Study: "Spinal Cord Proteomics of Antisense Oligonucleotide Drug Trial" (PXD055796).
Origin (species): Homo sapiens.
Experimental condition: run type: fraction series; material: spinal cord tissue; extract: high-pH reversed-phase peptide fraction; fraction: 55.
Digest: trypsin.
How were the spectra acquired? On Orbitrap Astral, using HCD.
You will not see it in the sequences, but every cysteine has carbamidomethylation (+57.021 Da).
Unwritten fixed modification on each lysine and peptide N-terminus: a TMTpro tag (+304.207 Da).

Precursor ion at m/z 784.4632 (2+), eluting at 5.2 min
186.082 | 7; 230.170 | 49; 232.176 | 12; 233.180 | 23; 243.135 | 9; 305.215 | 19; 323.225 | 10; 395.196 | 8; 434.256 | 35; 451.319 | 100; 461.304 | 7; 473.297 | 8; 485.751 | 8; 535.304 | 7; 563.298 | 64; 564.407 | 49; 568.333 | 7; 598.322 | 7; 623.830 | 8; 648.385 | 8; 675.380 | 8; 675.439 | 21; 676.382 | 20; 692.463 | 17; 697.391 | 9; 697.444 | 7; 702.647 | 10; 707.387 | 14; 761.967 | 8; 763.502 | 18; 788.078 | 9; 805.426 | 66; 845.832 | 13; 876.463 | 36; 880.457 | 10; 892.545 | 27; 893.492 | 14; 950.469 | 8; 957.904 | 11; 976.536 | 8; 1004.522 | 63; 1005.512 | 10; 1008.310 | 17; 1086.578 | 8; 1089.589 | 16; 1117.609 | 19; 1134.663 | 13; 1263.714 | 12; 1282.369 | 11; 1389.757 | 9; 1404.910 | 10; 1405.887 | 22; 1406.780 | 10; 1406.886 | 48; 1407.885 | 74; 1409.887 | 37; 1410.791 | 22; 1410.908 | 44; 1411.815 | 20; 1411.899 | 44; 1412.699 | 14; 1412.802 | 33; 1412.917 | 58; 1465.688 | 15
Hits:
  EEIEAQIK, probability 0.70
  EELEAQLK, probability 0.30
Precursor neutral mass: 1566.912 Da
Fragment matches, assuming the first:
mz,ion
243.14,int(EI)
305.22,tag ion
434.26,b1
451.32,y1
535.30,a2
563.30,b2
564.41,y2
648.39,a3
675.44,y3-17
676.38,b3
692.46,y3
763.50,y4
805.43,b4
876.46,b5
892.55,y5
1004.52,b6
1117.61,b7
1134.66,y7